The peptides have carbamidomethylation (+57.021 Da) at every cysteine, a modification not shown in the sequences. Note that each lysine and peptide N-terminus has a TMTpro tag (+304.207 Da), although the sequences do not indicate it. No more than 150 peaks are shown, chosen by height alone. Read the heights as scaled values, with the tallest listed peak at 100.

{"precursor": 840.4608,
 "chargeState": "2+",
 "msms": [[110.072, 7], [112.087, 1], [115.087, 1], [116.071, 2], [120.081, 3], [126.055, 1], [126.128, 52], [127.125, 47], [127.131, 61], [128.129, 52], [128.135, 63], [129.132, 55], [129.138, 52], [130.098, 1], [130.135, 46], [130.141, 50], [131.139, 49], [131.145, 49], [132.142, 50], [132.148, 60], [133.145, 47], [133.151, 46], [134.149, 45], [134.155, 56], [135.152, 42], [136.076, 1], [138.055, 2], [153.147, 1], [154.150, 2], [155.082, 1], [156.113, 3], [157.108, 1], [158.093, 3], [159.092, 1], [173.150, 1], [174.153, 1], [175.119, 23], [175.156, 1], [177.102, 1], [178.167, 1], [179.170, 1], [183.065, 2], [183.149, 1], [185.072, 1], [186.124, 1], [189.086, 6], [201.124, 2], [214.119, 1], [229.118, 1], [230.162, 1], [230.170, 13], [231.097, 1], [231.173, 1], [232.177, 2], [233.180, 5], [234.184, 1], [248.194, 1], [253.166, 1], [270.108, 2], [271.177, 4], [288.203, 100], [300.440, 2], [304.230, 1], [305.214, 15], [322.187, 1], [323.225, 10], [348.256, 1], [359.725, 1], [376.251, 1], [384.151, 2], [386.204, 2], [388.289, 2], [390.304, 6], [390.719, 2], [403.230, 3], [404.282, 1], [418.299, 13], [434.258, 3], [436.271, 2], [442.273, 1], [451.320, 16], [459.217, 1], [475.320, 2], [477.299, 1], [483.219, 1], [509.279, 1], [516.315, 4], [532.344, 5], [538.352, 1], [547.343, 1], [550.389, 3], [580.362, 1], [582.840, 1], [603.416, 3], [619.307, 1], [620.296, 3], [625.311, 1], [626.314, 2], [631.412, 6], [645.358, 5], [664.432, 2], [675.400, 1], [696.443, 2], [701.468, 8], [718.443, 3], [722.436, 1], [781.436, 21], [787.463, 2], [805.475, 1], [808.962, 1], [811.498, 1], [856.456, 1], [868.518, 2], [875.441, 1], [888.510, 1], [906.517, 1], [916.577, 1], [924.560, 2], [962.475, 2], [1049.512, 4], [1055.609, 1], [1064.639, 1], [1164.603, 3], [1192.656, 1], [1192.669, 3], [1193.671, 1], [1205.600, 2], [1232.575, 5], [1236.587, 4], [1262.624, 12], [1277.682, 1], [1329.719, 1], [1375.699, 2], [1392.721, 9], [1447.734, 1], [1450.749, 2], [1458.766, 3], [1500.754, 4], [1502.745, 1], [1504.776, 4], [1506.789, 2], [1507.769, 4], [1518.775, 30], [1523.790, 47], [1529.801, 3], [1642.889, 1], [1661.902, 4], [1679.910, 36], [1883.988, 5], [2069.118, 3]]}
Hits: {"LGGVSSTEELDIR": "confident"}
Modifications: only the fixed ones | Chemical formula: C65[13C]7H123N17[15N]2O26 | Theoretical neutral mass: 1678.9062 Da | Matched intensity: 79% | Bond coverage: 12 of 12 | Protein's organism: Homo sapiens | Observed mass: 1678.907 Da
Peak assignments: 175.119 (y1+) | 288.203 (y2+) | 403.230 (y3+) | 516.315 (y4+) | 645.358 (y5+) | 875.441 (y7+) | 962.475 (y8+) | 1049.512 (y9+) | 1205.600 (y11+) | 1262.624 (y12+) | 418.299 (b1+) | 475.320 (b2+) | 532.344 (b3+) | 631.412 (b4+) | 718.443 (b5+) | 805.475 (b6+) | 906.517 (b7+) | 1164.603 (b9+) | 1277.682 (b10+) | 1392.721 (b11+) | 157.108 (y1-H2O+) | 158.093 (y1-NH3+) | 271.177 (y2-NH3+) | 386.204 (y3-NH3+) | 787.463 (b6-H2O+) | 888.510 (b7-H2O+) | 390.304 (a1+) | 603.416 (a4+) | 1679.910 (precursor+) | 214.119 (int(GGV)) | 112.087 (imm(R-NH3)) | 305.214 (whole tag) | 126.128 (tag reporter) | 127.125 (tag reporter) | 127.131 (tag reporter) | 128.129 (tag reporter) | 128.135 (tag reporter) | 129.132 (tag reporter) | 129.138 (tag reporter) | 130.135 (tag reporter) | 130.141 (tag reporter) | 131.139 (tag reporter) | 131.145 (tag reporter) | 132.142 (tag reporter) | 132.148 (tag reporter) | 133.145 (tag reporter) | 133.151 (tag reporter) | 134.149 (tag reporter) | 134.155 (tag reporter) | 135.152 (tag reporter)

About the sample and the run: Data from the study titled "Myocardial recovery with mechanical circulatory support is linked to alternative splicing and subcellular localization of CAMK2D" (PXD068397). Species: Homo sapiens. The peptides come from proteins digested with trypsin. Source instrument: Q Exactive HF-X. Fragments with a clear isotope pattern were recalculated as singly charged ions.